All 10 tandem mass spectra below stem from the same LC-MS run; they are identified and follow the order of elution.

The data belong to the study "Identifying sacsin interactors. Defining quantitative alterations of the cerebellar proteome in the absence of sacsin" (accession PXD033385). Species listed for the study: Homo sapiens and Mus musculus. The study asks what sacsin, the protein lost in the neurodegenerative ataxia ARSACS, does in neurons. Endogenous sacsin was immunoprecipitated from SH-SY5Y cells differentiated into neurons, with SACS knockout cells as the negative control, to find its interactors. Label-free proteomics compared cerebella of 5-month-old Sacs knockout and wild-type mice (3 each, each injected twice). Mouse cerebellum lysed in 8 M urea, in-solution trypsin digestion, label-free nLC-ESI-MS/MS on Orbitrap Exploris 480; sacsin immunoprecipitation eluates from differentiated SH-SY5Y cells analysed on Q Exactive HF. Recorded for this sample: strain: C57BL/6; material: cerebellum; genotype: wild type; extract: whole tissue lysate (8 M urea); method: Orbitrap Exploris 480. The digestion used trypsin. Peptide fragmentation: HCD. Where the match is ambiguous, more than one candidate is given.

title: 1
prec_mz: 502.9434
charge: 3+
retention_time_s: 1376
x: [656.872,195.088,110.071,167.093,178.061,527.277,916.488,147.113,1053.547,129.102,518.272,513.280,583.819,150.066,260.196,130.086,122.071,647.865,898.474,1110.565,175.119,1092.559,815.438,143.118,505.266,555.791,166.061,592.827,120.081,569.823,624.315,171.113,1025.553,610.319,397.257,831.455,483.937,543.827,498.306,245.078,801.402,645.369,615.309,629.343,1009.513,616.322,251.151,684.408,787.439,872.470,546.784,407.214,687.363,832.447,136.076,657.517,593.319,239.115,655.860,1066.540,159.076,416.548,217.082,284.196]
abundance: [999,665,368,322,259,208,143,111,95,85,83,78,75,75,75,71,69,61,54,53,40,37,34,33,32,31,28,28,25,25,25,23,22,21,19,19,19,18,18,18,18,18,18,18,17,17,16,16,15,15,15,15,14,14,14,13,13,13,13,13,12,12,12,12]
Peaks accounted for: 147.113 y1 | 260.196 y2 | 397.257 y3 | 498.306 y4 | 684.408 y6 | 543.827 y9++ | 656.872 y11++ | 483.937 y12+++ | 195.088 b2 | 1009.513 b9 | 505.266 b9++ | 1110.565 b10 | 555.791 b10++ | 624.315 b11++ | 129.102 y1-H2O | 130.086 y1-NH3 | 647.865 y11-H2O++ | 1092.559 b10-H2O | 546.784 b10-H2O++ | 615.309 b11-H2O++ | 167.093 a2 | 239.115 internal-TH | 251.151 internal-HI | 629.343 internal-PERVF | 110.071 Imm-H | 120.081 Imm-F
Hits:
  GHPERVFSVTHIK: 99%
Bond coverage: 8 of 12

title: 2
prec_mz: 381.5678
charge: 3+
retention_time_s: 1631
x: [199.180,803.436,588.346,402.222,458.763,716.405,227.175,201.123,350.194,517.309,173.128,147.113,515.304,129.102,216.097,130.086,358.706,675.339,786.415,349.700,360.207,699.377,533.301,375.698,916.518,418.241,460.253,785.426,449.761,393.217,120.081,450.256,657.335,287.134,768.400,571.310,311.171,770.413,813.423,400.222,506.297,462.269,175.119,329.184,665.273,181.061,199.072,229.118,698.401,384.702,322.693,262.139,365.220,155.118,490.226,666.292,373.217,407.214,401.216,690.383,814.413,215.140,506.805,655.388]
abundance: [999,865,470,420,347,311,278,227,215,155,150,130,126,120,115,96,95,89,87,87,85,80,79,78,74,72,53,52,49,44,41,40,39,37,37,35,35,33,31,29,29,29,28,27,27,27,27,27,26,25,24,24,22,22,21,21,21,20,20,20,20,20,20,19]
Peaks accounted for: 147.113 y1 | 262.139 y2 | 418.241 y3 | 517.309 y4 | 588.346 y5 | 716.405 y6 | 358.706 y6++ | 803.436 y7 | 402.222 y7++ | 916.518 y8 | 458.763 y8++ | 515.304 y9++ | 227.175 b2 | 129.102 y1-H2O | 130.086 y1-NH3 | 401.216 y3-NH3 | 699.377 y6-NH3 | 349.700 y6-H2O++ | 350.194 y6-NH3++ | 785.426 y7-H2O | 786.415 y7-NH3 | 393.217 y7-H2O++ | 449.761 y8-H2O++ | 506.297 y9-H2O++ | 199.180 a2 | 173.128 internal-LS-CO | 201.123 internal-LS | 216.097 internal-SQ | 287.134 internal-SQA | 311.171 internal-LSQ-H2O | 329.184 internal-LSQ
Hits:
  ILLSQAVRDK: 99%
Bond coverage: 9 of 9
From protein: Atlastin-1 (Atl1, Q8BH66)
Organism: Mus musculus

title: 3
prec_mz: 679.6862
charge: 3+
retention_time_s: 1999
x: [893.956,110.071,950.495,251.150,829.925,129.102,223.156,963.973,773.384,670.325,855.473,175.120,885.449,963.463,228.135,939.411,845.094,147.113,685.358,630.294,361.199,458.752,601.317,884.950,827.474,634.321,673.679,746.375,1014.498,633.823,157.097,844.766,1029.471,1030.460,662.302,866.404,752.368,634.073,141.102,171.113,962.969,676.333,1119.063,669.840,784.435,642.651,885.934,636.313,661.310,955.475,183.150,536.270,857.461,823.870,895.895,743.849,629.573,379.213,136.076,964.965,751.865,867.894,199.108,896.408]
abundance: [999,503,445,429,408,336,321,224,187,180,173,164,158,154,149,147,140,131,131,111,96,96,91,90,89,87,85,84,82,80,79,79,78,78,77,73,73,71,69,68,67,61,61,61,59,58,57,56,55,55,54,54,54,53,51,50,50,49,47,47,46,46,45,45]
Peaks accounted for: 175.120 y1 | 458.752 y8++ | 601.317 y11++ | 773.384 y14++ | 829.925 y15++ | 893.956 y16++ | 950.495 y17++ | 251.150 b2 | 379.213 b3 | 1014.498 y9-NH3 | 884.950 y16-H2O++ | 885.449 y16-NH3++ | 361.199 b3-H2O | 223.156 a2 | 673.679 precursor-H2O+++ | 171.113 internal-IG | 110.071 Imm-H
Hits:
  HLQISQEIGDRNGELTAR: 90%
Bond coverage: 7 of 17
From protein: G-protein-signaling modulator 1 (Gpsm1, Q6IR34)
Organism: Mus musculus

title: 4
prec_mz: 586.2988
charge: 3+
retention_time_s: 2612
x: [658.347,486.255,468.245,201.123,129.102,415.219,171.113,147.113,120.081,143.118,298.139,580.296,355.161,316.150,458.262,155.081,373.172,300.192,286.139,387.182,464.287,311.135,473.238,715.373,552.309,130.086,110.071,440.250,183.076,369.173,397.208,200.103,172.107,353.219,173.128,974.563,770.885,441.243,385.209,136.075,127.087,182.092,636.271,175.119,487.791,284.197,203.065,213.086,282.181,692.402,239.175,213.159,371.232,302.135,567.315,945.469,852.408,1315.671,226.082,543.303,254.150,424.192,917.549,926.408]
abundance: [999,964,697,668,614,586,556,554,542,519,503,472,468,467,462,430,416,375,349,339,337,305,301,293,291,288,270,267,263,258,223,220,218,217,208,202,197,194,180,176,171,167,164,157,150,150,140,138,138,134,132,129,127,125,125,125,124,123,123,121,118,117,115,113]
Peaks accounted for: 147.113 y1 | 464.287 y4 | 692.402 y6 | 917.549 y8 | 974.563 y9 | 487.791 y9++ | 552.309 y10++ | 1315.671 y12 | 658.347 y12++ | 715.373 y13++ | 200.103 b2 | 129.102 y1-H2O | 130.086 y1-NH3 | 543.303 y10-H2O++ | 770.885 y14-NH3++ | 182.092 b2-H2O | 183.076 b2-NH3 | 311.135 b3-NH3 | 424.192 b4-H2O | 636.271 b6-H2O | 172.107 a2 | 580.296 precursor-H2O+++ | 286.139 internal-DLG | 120.081 Imm-F
Hits:
  QAQNPDEGPKLDLGFK: 99%
Bond coverage: 9 of 15
From protein: Adaptin ear-binding coat-associated protein 2 (Necap2, Q9D1J1)
Organism: Mus musculus

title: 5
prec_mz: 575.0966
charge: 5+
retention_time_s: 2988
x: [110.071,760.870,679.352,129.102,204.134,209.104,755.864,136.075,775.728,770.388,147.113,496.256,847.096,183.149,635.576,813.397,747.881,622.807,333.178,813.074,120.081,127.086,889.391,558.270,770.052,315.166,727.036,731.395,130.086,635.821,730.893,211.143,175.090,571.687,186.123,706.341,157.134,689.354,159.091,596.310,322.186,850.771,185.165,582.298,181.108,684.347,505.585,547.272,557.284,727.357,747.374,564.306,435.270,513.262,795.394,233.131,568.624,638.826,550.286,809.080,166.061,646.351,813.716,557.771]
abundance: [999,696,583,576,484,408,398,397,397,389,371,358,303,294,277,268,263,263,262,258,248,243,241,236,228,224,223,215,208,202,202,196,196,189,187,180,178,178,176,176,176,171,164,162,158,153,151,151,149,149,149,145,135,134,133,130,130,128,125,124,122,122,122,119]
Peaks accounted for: 147.113 y1 | 204.134 y2 | 333.178 y3 | 547.272 y5 | 622.807 y11++ | 679.352 y12++ | 747.881 y13++ | 727.036 y18+++ | 770.052 y19+++ | 813.074 y20+++ | 850.771 y21+++ | 209.104 b2 | 322.186 b3 | 435.270 b4 | 564.306 b5 | 596.310 b10++ | 689.354 b11++ | 505.585 b12+++ | 775.728 b19+++ | 847.096 b21+++ | 129.102 y1-H2O | 130.086 y1-NH3 | 186.123 y2-H2O | 315.166 y3-H2O | 181.108 a2 | 571.687 precursor-NH3^5 | 110.071 Imm-H | 159.091 Imm-W | 770.388 y19+++ M+1
Hits:
  HALLEEENRVWHLVRPTDEVDEGK: 90%
Bond coverage: 13 of 23

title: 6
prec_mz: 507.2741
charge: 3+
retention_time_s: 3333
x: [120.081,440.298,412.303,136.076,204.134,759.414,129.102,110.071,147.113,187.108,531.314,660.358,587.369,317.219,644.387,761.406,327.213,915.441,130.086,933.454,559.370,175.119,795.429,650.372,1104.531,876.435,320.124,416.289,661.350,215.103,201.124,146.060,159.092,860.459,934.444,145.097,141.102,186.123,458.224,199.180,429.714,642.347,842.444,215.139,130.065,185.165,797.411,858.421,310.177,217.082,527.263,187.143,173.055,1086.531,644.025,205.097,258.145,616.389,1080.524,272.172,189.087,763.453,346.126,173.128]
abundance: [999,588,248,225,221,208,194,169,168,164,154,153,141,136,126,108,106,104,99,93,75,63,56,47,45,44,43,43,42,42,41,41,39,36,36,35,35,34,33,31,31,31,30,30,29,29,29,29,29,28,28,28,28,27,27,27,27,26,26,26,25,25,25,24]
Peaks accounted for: 147.113 y1 | 204.134 y2 | 317.219 y3 | 416.289 y4 | 531.314 y5 | 660.358 y6 | 761.406 y7 | 876.435 y8 | 933.454 y9 | 1080.524 y10 | 327.213 b3 | 440.298 b4 | 587.369 b5 | 644.387 b6 | 759.414 b7 | 860.459 b8 | 1104.531 b10 | 129.102 y1-H2O | 130.086 y1-NH3 | 186.123 y2-H2O | 187.108 y2-NH3 | 642.347 y6-H2O | 858.421 y8-H2O | 429.714 y8-H2O++ | 915.441 y9-H2O | 458.224 y9-H2O++ | 842.444 b8-H2O | 1086.531 b10-H2O | 412.303 a4 | 559.370 a5 | 616.389 a6 | 173.055 internal-GD | 189.087 internal-DT-CO | 205.097 internal-FG | 215.103 internal-DV | 217.082 internal-DT | 320.124 internal-FGD | 346.126 internal-DTE | 120.081 Imm-F
Hits:
  RLGIFGDTEDVLGK: 99%
Bond coverage: 11 of 13
From protein: Sarcoplasmic/endoplasmic reticulum calcium ATPase 3 (Atp2a3, Q64518)
Organism: Mus musculus

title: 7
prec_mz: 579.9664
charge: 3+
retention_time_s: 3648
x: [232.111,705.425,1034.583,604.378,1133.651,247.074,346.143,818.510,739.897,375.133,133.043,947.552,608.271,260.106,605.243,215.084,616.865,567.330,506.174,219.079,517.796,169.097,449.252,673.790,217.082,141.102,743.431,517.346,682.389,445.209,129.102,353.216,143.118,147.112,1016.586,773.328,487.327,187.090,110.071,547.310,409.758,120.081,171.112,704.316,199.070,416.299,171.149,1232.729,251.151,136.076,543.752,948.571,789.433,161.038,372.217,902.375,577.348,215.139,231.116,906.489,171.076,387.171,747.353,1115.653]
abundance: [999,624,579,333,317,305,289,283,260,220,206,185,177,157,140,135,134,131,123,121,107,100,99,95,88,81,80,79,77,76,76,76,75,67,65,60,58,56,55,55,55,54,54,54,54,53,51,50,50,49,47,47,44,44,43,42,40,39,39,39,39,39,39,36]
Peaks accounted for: 147.112 y1 | 416.299 y3 | 517.346 y4 | 604.378 y5 | 705.425 y6 | 353.216 y6++ | 818.510 y7 | 409.758 y7++ | 947.552 y8 | 1034.583 y9 | 517.796 y9++ | 1133.651 y10 | 567.330 y10++ | 1232.729 y11 | 616.865 y11++ | 682.389 y12++ | 739.897 y13++ | 789.433 y14++ | 260.106 b2 | 375.133 b3 | 506.174 b4 | 605.243 b5 | 704.316 b6 | 129.102 y1-H2O | 773.328 b7-H2O | 902.375 b8-H2O | 133.043 a1 | 232.111 a2 | 199.070 internal-SE-H2O | 215.139 internal-LT | 217.082 internal-SE | 219.079 internal-DM-CO | 231.116 internal-MV | 247.074 internal-DM | 346.143 internal-VDM | 445.209 internal-VDMV
Hits:
  C(cam)VDMVVSELTSTIRK: 99%
Bond coverage: 13 of 14
From protein: Isoform 3 of Dynamin-1 (Dnm1, P39053-3)
Organism: Mus musculus

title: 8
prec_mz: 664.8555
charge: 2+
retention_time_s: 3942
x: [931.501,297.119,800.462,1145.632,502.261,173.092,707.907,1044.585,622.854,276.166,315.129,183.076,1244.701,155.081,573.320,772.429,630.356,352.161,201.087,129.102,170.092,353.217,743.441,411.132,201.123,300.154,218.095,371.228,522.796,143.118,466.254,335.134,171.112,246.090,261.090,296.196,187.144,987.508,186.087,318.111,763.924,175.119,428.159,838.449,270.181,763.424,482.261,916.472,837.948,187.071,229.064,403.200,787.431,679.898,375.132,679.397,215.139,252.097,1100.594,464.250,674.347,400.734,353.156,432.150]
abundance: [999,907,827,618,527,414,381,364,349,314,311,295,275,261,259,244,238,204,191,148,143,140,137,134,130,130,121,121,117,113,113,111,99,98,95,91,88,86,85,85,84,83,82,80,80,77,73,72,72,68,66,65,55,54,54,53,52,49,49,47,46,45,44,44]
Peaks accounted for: 175.119 y1 | 674.347 y6 | 787.431 y7 | 916.472 y8 | 987.508 y9 | 1100.594 y10 | 201.123 a2
Hits:
  EVLAELEALEGR: 90%
Bond coverage: 6 of 11
From protein: Phosphoenolpyruvate carboxykinase [GTP], mitochondrial (Pck2, Q8BH04)
Organism: Mus musculus
Further peaks fit a co-eluting peptide: EANMEGIVTIMGLKPETR/3 at m/z 663.68, with 201.087 b2 | 276.166 y2 | 315.129 b3 | 502.261 y4 | 630.356 y5 | 743.441 y6 | 800.462 y7 | 931.501 y8 | 1044.585 y9 | 1145.632 y10 | 1244.701 y11

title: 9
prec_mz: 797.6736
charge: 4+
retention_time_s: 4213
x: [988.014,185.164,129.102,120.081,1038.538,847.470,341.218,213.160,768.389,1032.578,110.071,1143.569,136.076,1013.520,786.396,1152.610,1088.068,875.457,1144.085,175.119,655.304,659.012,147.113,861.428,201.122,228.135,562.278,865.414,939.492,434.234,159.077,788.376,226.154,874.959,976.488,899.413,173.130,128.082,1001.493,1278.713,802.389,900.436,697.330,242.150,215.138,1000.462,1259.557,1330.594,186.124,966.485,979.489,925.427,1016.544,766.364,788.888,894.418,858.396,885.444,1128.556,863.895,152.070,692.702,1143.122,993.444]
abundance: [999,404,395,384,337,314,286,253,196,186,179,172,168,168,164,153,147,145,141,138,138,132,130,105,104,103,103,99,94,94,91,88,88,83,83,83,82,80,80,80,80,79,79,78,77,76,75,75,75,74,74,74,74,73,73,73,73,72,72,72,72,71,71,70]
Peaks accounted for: 175.119 y1 | 847.470 y7 | 1032.578 y9 | 1278.713 y11 | 874.959 y15++ | 939.492 y16++ | 988.014 y17++ | 659.012 y17+++ | 1038.538 y18++ | 692.702 y18+++ | 1088.068 y19++ | 213.160 b2 | 786.396 b8 | 1013.520 b10 | 979.489 y17-NH3++ | 768.389 b8-H2O | 185.164 a2 | 173.130 internal-TV-CO | 186.124 internal-GK | 201.122 internal-TV | 226.154 internal-KP | 228.135 internal-VQ | 242.150 internal-LQ | 120.081 Imm-F | 875.457 y15++ M+1
Hits:
  IVSGEAQTVQVTPENLQDFVGKPVFTVER: 90%
Bond coverage: 11 of 28
From protein: Lon protease homolog, mitochondrial (Lonp1, Q8CGK3)
Organism: Mus musculus

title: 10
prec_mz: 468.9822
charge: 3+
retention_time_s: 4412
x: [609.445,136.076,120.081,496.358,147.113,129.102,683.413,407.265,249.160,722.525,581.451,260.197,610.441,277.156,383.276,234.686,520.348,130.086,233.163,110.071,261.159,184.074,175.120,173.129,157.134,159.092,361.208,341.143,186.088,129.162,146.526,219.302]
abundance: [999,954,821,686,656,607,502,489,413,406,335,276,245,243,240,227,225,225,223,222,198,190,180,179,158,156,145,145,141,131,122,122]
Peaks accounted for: 147.113 y1 | 260.197 y2 | 407.265 y3 | 520.348 y4 | 683.413 y5 | 383.276 b3 | 496.358 b4 | 609.445 b5 | 722.525 b6 | 129.102 y1-H2O | 130.086 y1-NH3 | 581.451 a5 | 233.163 internal-IF-CO | 249.160 internal-LY-CO | 261.159 internal-IF | 277.156 internal-LY | 120.081 Imm-F | 136.076 Imm-Y
Hits:
  IRIILLYIFLK: 99%
Bond coverage: 8 of 10
From protein: Syntaxin-binding protein 1 (STXBP1, P61764)
Organism: Homo sapiens